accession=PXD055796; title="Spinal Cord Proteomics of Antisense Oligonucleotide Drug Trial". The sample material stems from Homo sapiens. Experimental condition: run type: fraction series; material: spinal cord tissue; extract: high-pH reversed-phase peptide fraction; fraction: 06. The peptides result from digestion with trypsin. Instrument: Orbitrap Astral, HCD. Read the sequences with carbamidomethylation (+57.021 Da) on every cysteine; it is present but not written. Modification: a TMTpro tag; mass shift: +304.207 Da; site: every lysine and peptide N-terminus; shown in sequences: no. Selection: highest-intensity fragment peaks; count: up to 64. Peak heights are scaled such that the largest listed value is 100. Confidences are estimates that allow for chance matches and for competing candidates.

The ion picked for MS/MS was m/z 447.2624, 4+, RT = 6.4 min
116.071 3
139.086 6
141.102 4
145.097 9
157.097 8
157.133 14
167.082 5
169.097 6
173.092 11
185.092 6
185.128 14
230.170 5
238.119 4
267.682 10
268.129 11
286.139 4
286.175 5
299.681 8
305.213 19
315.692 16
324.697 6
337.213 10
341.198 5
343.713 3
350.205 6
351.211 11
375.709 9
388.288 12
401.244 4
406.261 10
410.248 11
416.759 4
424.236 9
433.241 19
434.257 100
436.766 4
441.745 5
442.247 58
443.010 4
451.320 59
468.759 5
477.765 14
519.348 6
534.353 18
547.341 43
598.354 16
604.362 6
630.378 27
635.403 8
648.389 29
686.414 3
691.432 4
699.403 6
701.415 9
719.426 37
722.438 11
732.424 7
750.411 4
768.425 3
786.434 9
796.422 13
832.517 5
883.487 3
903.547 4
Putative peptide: EITALAPSTM[+15.9949]K
Conf.: 99%
Modified residues: oxidation on M10
Calculated monoisotopic mass: 1785.0203 Da
Error: +0.1 ppm
Matched intensity: 82%
Bonds covered: 10 of 10
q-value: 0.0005
Precursor neutral mass: 1785.020 Da
Order not shown by the fragments: none
Interpreted peaks:
int AP-CO 141.102
int TA-CO 145.097
int PS-CO 157.097
int AL-CO 157.133
int PS-H2O 167.082
int AP 169.097
int TA 173.092
int PS 185.092
int AL 185.128
y2-CH4SO 2+ 267.682
int PST-H2O 268.129
int PST 286.139
int ITA 286.175
y2 2+ 299.681
intact tag 305.213
y3-H2O 2+ 341.198
y3 2+ 350.205
a1 406.261
y5-CH4SO 2+ 410.248
y5-H2O 2+ 433.241
b1 434.257
y5 2+ 442.247
precursor-NH3 4+ 443.010
y1 451.320
y6-H2O 2+ 468.759
y6 2+ 477.765
a2 519.348
y2-CH4SO 534.353
b2 547.341
y2 598.354
b3-H2O 630.378
y3-CH4SO 635.403
b3 648.389
a4 691.432
y3 699.403
b4-H2O 701.415
b4 719.426
y4-CH4SO 722.438
y4-H2O 768.425
y4 786.434
b5 832.517
y5 883.487
b6 903.547